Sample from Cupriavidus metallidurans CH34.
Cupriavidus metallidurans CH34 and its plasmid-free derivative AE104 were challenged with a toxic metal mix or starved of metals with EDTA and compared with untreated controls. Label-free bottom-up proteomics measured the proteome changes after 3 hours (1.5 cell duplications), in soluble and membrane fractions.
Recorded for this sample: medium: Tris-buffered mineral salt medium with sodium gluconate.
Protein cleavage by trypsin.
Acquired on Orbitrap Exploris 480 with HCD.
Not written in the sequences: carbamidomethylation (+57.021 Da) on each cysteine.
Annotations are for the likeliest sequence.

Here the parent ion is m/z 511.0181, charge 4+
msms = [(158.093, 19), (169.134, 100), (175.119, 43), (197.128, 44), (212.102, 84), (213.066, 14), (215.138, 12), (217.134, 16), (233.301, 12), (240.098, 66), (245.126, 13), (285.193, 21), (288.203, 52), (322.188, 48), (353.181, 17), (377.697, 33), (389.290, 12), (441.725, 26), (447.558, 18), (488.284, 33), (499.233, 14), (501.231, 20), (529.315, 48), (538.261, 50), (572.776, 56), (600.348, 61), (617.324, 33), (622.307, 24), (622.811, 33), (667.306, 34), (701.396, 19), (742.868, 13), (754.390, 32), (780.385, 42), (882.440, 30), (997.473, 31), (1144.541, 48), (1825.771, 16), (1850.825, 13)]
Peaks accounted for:
y(1) +R	175.12
y(2) +I	288.20
y(4) +AE	488.28
y(5) +E	617.32
y(6) +H	754.39
y(6)^2+	377.70
y(8) +GA	882.44
y(8)^2+	441.73
y(9) +D	997.47
y(9)^2+	499.23
y(10) +F	1144.54
y(10)^2+	572.78
y(11)^2+ +V	622.31
y(12)^3+ +P	447.56
b(3) +KGV	285.19
b(5) +PF	529.32
b(6) +A	600.35
b(7) +T	701.40
y(1)-NH3	158.09
VP-CO internal	169.13
VP internal	197.13
y(11)^2+ isotope	622.81
Possible sequences:
1. KGVPFATPVFDGAHEAEIR, 0.99
Mods: none
Monoisotopic mass: 2040.0429 Da
Matched intensity: 63%
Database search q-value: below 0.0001
From protein: DNA-directed RNA polymerase subunit beta (rpoB, Q1LI20)
Observed mass: 2040.043 Da
Stretches of unproven order: K1-V3, P4-F5, G12-A13, A16-E17